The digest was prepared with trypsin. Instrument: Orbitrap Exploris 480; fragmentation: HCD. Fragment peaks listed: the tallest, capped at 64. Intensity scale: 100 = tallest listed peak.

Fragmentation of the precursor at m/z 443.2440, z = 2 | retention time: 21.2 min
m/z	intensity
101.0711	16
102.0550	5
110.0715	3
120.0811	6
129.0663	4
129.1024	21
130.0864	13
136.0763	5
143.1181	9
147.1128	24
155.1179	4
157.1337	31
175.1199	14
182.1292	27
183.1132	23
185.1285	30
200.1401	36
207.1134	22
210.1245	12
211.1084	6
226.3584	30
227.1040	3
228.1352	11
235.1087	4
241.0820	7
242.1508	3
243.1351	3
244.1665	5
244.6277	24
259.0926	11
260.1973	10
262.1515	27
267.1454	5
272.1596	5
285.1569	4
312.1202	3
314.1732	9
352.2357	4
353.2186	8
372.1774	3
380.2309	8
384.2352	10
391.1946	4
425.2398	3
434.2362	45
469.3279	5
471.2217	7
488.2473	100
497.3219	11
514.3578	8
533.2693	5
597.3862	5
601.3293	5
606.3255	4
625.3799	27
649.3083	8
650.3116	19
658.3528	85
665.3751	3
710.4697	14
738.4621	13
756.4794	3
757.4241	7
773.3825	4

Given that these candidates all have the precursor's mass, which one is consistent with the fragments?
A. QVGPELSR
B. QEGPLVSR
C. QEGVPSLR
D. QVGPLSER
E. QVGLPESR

QVGLPESR, choice E. b and y ions that find a matching peak: 7 for A, 3 for B, 2 for C, 7 for D and 10 for E.

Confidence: 99%
Assigned peaks: 488.2473: y4; 658.3528: y6; 434.2362: precursor-H2O++; 200.1401: a2; 262.1515: y2; 244.6277: y4++; 101.0711: a1; 175.1199: y1; 210.1245: b2-H2O; 228.1352: b2; 380.2309: b4-H2O; 757.4241: y7; 471.2217: y4-NH3; 211.1084: b2-NH3; 267.1454: b3-H2O; 601.3293: y5; 102.0550: immonium E; 606.3255: b6-H2O; 285.1569: b3; 391.1946: y3; 227.1040: int PE